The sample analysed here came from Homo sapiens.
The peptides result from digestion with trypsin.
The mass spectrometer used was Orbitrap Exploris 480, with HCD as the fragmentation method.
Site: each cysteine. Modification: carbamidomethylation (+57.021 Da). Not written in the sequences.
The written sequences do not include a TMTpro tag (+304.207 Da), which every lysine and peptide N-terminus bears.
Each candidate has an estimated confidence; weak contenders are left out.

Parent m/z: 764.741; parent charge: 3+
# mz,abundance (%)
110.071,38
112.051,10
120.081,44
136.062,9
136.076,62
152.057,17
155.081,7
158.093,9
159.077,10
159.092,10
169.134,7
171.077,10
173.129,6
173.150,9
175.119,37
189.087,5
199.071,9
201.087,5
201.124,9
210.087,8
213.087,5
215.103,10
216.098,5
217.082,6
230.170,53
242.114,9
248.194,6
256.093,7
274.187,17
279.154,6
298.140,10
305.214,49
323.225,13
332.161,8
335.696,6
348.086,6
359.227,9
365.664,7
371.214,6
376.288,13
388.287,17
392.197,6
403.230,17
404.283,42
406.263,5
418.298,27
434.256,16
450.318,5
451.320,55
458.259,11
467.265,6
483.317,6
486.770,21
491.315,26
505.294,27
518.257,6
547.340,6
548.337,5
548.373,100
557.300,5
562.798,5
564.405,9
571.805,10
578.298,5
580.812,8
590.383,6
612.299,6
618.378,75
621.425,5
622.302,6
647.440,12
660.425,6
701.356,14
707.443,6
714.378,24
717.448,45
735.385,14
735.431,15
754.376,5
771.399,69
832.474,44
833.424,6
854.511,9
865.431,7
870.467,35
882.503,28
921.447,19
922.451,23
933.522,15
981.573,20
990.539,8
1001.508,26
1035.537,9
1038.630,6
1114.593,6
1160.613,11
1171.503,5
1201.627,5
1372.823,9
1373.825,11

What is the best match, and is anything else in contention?
EAIVDTGTSLMVGPVDEVR [0.99]

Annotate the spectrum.
b3	618.378
y7	771.399
tag ion	305.214
b4	717.448
b5	832.474
y1	175.119
y8	870.467
b2	505.294
y9	1001.508
y6	714.378
y2	274.187
y3	403.230
b1	434.256
b6	933.522
b9-18	1160.613
y1-17	158.093
int(SLM)	332.161
b7	990.539
y10	1114.593
y4	518.257
a3	590.383
y11	1201.627
y7-17	754.376
a1	406.263

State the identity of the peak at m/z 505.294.
For m/z 505.294, the assignment is b2: the first 2 residues (EA), charge 1+.

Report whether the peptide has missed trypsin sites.
No missed sites.

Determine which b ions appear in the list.
b1, b2, b3, b4, b5, b6 and b7.

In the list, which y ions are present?
y1, y2, y3, y4, y6, y7, y8, y9, y10 and y11.